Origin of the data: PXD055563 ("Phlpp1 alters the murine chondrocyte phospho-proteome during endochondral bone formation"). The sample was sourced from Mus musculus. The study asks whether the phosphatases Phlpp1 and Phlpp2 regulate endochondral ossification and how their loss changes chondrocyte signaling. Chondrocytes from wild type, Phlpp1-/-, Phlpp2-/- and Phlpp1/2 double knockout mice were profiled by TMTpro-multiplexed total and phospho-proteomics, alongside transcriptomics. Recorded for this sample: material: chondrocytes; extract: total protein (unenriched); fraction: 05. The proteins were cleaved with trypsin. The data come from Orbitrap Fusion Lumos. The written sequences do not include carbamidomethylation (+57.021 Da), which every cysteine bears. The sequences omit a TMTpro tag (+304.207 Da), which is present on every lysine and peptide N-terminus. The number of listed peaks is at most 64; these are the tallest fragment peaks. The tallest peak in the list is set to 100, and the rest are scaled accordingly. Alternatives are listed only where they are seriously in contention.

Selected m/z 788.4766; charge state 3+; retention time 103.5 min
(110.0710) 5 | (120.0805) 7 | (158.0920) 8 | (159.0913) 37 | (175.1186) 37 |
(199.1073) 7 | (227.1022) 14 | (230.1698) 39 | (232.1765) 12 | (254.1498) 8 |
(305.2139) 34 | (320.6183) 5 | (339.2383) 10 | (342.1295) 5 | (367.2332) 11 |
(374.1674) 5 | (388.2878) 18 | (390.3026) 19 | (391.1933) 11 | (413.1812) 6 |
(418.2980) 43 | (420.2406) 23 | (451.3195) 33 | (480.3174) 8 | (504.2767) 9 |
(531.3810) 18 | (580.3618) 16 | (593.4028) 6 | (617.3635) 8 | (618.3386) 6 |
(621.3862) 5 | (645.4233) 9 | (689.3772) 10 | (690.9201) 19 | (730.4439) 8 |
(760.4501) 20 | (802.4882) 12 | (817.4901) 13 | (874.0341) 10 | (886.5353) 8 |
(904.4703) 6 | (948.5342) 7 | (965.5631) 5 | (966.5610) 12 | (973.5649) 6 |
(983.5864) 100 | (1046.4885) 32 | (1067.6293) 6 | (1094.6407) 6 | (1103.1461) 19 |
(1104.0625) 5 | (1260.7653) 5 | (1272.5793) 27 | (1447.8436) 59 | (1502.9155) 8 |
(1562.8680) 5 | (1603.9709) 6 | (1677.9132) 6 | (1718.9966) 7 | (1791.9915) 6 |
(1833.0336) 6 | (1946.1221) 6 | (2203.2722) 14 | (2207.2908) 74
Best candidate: LLNDTSKPVGLLLSER, probability 0.99
Monoisotopic mass: 2362.4081 Da | Precursor mass error: -0.1 ppm | Cleavages seen: 13 of 15 | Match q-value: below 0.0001 | Organism: Mus musculus | Precursor neutral mass: 2362.408 Da
Marked peaks: 158.0920 (y1-NH3), 175.1186 (y1), 254.1498 (internal PVG), 305.2139 (cleaved tag), 367.2332 (internal PVGL), 374.1674 (y3-NH3), 390.3026 (a1), 391.1933 (y3), 418.2980 (b1), 480.3174 (internal PVGLL), 504.2767 (y4), 531.3810 (b2), 593.4028 (internal PVGLLL), 617.3635 (y5), 621.3862 (internal TSK), 645.4233 (b3), 690.9201 (b7²⁺), 730.4439 (y6), 760.4501 (b4), 802.4882 (y12²⁺), 817.4901 (b10²⁺), 874.0341 (b11²⁺), 886.5353 (y8), 948.5342 (b6), 966.5610 (y9-NH3), 973.5649 (y15²⁺), 983.5864 (y9), 1502.9155 (y11), 1603.9709 (y12), 1718.9966 (y13), 1833.0336 (y14), 1946.1221 (y15)